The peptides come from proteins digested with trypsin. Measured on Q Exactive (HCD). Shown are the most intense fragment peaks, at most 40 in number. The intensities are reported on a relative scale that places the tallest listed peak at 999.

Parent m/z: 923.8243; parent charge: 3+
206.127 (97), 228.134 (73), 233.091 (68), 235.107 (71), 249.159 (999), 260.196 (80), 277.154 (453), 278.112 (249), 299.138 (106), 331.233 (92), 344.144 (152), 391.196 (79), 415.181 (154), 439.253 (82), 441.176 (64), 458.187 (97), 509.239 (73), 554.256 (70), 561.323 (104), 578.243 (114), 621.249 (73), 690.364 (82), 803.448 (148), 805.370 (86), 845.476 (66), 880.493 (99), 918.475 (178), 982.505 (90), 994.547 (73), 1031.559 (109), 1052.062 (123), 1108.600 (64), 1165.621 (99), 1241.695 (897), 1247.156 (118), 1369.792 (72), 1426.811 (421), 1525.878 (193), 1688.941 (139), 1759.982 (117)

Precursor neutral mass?
The neutral mass is 2768.451 Da, from (m/z − 1.00728) × 3.

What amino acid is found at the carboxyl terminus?
Lysine (K)

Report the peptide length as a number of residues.
24 residues long.

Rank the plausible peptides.
LYYNLDDIAYVGKPLIDIETEALK, near certain, 99%

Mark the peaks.
228.134	int(NL)
235.107	int(AY)
249.159	a2
260.196	y2
277.154	b2
278.112	int(YN)
331.233	y3
344.144	int(LDD)
391.196	int(YNL)
415.181	int(DDIA)
439.253	int(PLID)
441.176	int(YYN)
458.187	int(NLDD)
554.256	b4
561.323	y5
690.364	y6
803.448	y7
880.493	y16++
918.475	y8
994.547	y18++
1031.559	y9
1052.062	y19++
1108.600	y20++
1165.621	y21++
1241.695	y11
1247.156	y22++
1369.792	y12
1426.811	y13
1525.878	y14
1688.941	y15
1759.982	y16

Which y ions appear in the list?
y2, y3, y5, y6, y7, y8, y9, y11, y12, y13, y14, y15, y16, y18, y19, y20, y21 and y22.

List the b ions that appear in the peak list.
b2 and b4.

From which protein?
Lipoamide acyltransferase component of branched-chain alpha-keto acid dehydrogenase complex, mitochondrial (Dbt, P53395), residues 121 to 144.

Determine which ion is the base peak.
The ion at m/z 249.159 is a2, corresponding to the first 2 residues (LY), charge 1+, minus CO.